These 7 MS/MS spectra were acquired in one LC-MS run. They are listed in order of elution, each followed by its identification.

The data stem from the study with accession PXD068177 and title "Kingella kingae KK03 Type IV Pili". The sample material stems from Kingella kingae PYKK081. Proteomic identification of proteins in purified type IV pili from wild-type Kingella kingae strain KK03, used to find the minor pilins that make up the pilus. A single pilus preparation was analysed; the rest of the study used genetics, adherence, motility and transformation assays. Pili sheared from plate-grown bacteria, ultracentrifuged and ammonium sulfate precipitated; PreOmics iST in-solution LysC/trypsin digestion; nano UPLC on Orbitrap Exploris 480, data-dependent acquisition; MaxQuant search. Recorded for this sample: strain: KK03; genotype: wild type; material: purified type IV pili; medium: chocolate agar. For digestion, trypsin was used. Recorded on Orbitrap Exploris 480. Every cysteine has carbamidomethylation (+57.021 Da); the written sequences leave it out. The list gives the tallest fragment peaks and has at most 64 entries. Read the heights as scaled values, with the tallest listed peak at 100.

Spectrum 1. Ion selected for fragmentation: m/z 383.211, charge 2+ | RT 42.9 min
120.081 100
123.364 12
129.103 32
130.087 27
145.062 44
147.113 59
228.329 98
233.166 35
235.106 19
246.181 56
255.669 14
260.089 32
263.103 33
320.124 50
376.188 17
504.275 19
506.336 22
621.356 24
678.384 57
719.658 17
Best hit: SGDFIVK, probability 99%
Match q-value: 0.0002 | Neutral mass: 764.407 Da
Fragment assignments: 120.081 -> F immonium; 129.103 -> y1-H2O; 130.087 -> y1-NH3; 145.062 -> b2; 147.113 -> y1; 246.181 -> y2; 260.089 -> b3; 263.103 -> int(DF); 320.124 -> int(GDF); 376.188 -> int(DFI); 506.336 -> y4; 678.384 -> y6

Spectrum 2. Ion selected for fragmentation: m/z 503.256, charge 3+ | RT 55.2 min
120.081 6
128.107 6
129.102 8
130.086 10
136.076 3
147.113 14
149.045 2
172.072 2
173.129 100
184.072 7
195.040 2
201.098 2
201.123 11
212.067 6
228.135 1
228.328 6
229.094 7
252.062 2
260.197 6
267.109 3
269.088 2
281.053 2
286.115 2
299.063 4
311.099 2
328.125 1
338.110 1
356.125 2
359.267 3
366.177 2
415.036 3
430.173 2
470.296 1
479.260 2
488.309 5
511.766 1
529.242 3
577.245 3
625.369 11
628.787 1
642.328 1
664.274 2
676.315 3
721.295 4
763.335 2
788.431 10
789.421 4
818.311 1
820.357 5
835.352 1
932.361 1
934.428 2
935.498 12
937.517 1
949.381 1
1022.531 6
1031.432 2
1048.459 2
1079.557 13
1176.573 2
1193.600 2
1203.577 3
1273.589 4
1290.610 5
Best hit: SINNGSFYHEVIK, probability 99%
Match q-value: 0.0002 | Neutral mass: 1506.746 Da
Fragment assignments: 120.081 -> F immonium; 129.102 -> y1-H2O; 130.086 -> y1-NH3; 136.076 -> Y immonium; 147.113 -> y1; 172.072 -> int(NG); 173.129 -> a2; 201.098 -> int(NN-CO); 201.123 -> b2; 228.135 -> int(IN); 229.094 -> int(NN); 260.197 -> y2; 267.109 -> int(HE); 286.115 -> int(NNG); 359.267 -> y3; 366.177 -> int(HEV); 430.173 -> int(YHE); 470.296 -> y4-H2O; 479.260 -> int(HEVI); 488.309 -> y4; 511.766 -> y8^2+; 529.242 -> int(YHEV); 577.245 -> int(FYHE); 625.369 -> y5; 788.431 -> y6; 935.498 -> y7; 1022.531 -> y8; 1079.557 -> y9; 1176.573 -> y10-NH3; 1193.600 -> y10; 1290.610 -> y11-NH3

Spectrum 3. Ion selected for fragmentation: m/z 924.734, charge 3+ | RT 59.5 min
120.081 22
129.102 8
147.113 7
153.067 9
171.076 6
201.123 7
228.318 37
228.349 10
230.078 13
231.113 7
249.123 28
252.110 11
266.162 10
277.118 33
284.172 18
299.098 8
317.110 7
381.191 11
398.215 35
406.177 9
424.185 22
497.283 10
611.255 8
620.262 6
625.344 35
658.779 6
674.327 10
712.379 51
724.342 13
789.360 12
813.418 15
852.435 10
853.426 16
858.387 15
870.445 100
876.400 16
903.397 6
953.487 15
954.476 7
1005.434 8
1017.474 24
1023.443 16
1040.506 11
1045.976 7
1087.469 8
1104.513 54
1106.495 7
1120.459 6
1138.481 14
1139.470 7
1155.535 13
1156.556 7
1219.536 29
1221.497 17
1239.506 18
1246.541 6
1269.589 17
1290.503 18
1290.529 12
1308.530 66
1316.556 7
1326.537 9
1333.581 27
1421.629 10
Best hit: EFFLHDSM(+15.99)DTSLNDSM(+15.99)GTSGAVNHK, probability 99%
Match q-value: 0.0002 | Neutral mass: 2771.180 Da
Fragment assignments: 120.081 -> F immonium; 129.102 -> y1-H2O; 147.113 -> y1; 201.123 -> int(SL); 230.078 -> int(ND); 249.123 -> a2; 252.110 -> int(NH); 266.162 -> y2-H2O; 277.118 -> b2; 284.172 -> y2; 299.098 -> int(NDS-H2O); 317.110 -> int(NDS); 381.191 -> y3-NH3; 398.215 -> y3; 406.177 -> b3-H2O; 424.185 -> b3; 497.283 -> y4; 611.255 -> b10-H2O^2+; 620.262 -> b10^2+; 625.344 -> y6; 658.779 -> y13-NH3^2+; 674.327 -> b5; 712.379 -> y7; 789.360 -> b6; 813.418 -> y8; 852.435 -> y9-H2O; 853.426 -> y9-NH3; 858.387 -> b7-H2O; 870.445 -> y9; 876.400 -> b7; 903.397 -> precursor-CH4SO^3+; 953.487 -> y10-CH4SO; 1017.474 -> y10; 1023.443 -> b8; 1087.469 -> y11-NH3; 1104.513 -> y11; 1120.459 -> b9-H2O; 1138.481 -> b21^2+; 1155.535 -> y12-CH4SO; 1219.536 -> y12; 1221.497 -> b10-H2O; 1239.506 -> b10; 1269.589 -> y13-CH4SO; 1308.530 -> b11-H2O; 1316.556 -> y13-NH3; 1326.537 -> b11; 1333.581 -> y13; 1421.629 -> b12-H2O

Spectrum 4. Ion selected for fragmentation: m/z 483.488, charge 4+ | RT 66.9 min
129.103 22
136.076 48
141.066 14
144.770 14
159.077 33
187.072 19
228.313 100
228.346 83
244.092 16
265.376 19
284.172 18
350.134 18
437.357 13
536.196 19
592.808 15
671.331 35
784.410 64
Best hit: GEADYVLGDAGVLSYHHK, probability 90%
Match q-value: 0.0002 | Neutral mass: 1929.923 Da
Fragment assignments: 129.103 -> y1-H2O; 136.076 -> Y immonium; 159.077 -> a2; 187.072 -> b2; 244.092 -> int(GDA); 284.172 -> y2; 350.134 -> int(ADY); 536.196 -> b5; 671.331 -> y5; 784.410 -> y6

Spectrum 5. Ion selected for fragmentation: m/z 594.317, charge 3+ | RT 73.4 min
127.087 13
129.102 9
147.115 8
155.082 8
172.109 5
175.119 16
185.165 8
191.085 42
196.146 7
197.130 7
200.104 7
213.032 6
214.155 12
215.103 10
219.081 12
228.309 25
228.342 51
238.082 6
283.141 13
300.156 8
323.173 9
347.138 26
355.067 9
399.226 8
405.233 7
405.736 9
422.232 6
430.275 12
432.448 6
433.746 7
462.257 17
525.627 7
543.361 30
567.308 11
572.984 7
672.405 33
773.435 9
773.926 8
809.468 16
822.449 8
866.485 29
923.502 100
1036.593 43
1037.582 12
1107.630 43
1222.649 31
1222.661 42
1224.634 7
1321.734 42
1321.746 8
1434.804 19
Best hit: M(+15.99)AQLVDALGGHEIAIAR, probability 99%
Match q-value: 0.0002 | Neutral mass: 1779.929 Da
Fragment assignments: 155.082 -> b2-CH4SO; 172.109 -> int(AQ-CO); 175.119 -> y1; 191.085 -> a2; 200.104 -> int(AQ); 215.103 -> int(VD); 219.081 -> b2; 283.141 -> b3-CH4SO; 300.156 -> int(DAL); 347.138 -> b3; 399.226 -> int(LVDA); 405.233 -> y7^2+; 430.275 -> y4; 433.746 -> y8^2+; 462.257 -> y9^2+; 543.361 -> y5; 572.984 -> precursor-CH4SO^3+; 672.405 -> y6; 809.468 -> y7; 866.485 -> y8; 923.502 -> y9; 1036.593 -> y10; 1107.630 -> y11; 1222.649 -> y12; 1321.734 -> y13; 1434.804 -> y14

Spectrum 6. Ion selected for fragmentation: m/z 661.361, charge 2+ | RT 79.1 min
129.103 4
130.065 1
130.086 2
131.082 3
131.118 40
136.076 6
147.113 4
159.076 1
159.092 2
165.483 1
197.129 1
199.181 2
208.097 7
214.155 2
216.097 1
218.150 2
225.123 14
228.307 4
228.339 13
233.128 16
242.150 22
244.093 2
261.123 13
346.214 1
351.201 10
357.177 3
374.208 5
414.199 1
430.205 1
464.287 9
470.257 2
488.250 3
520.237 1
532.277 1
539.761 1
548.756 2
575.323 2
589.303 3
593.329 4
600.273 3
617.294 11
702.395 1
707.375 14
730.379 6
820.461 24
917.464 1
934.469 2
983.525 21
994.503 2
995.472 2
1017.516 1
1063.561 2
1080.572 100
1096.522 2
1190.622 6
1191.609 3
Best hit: LQPYLNEIGFK, probability 99%
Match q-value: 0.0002 | Neutral mass: 1320.707 Da
Fragment assignments: 129.103 -> y1-H2O; 130.086 -> y1-NH3; 136.076 -> Y immonium; 147.113 -> y1; 214.155 -> a2; 216.097 -> int(NE-CO); 225.123 -> b2-NH3; 233.128 -> int(PY-CO); 242.150 -> b2; 244.093 -> int(NE); 261.123 -> int(PY); 351.201 -> y3; 357.177 -> int(LNE); 374.208 -> int(PYL); 414.199 -> int(NEIG); 464.287 -> y4; 470.257 -> int(LNEI); 488.250 -> int(PYLN); 520.237 -> int(YLNE); 532.277 -> y9-NH3^2+; 575.323 -> y5-H2O; 593.329 -> y5; 617.294 -> int(PYLNE); 707.375 -> y6; 730.379 -> int(PYLNEI); 820.461 -> y7; 983.525 -> y8; 1063.561 -> y9-NH3; 1080.572 -> y9; 1190.622 -> y10-H2O; 1191.609 -> y10-NH3

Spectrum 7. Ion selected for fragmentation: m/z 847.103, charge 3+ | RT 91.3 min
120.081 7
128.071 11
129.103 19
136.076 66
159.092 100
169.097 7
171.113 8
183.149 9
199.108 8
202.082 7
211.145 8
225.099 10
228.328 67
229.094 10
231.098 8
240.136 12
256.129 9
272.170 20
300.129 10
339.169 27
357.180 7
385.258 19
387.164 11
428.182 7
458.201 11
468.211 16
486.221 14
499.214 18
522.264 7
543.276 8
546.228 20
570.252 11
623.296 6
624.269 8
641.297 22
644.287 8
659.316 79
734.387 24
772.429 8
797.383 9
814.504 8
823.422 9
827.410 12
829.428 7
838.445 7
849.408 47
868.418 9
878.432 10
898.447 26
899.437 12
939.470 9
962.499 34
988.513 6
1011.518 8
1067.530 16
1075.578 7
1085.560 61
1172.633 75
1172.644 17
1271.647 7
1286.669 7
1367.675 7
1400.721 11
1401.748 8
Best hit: HSSYAIPAALQNNPLLDFSDLPR, probability 99%
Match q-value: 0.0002 | Neutral mass: 2538.287 Da
Fragment assignments: 120.081 -> F immonium; 136.076 -> Y immonium; 169.097 -> int(PA); 183.149 -> int(IP-CO); 211.145 -> int(IP); 225.099 -> b2; 229.094 -> b4-H2O^2+; 240.136 -> int(PAA); 272.170 -> y2; 385.258 -> y3; 546.228 -> b5; 641.297 -> b6-H2O; 659.316 -> b6; 734.387 -> y6; 827.410 -> b8; 849.408 -> y7; 898.447 -> b9; 962.499 -> y8; 1011.518 -> b10; 1075.578 -> y9; 1172.633 -> y10; 1286.669 -> y11; 1367.675 -> b13; 1400.721 -> y12